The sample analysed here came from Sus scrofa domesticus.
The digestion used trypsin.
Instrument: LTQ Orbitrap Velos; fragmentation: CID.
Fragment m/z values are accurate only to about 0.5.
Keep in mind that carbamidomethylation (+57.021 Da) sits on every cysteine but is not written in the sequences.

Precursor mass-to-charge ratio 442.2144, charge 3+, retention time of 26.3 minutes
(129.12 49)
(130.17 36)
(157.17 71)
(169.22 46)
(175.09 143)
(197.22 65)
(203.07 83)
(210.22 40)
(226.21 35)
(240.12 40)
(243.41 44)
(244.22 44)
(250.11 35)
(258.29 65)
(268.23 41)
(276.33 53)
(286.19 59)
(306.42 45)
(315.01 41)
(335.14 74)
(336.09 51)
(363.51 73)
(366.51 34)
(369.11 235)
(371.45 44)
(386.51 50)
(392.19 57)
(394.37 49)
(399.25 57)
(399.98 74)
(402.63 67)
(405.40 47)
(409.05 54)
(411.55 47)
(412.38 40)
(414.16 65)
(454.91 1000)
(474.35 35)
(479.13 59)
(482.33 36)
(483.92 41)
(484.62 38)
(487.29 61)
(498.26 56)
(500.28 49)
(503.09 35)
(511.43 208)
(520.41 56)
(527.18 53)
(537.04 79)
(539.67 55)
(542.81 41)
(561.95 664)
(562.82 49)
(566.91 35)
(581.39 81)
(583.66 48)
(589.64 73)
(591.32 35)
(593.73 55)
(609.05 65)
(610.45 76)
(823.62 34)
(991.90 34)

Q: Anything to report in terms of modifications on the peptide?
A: None.

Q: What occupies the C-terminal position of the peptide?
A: Lysine [K].

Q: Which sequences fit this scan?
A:
* DSTIPKYDEEK (high)

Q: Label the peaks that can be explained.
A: 175.09: a2, 203.07: b2, 369.11: y9-H2O³⁺, 454.91: y7²⁺, 511.43: y8²⁺, 561.95: y9²⁺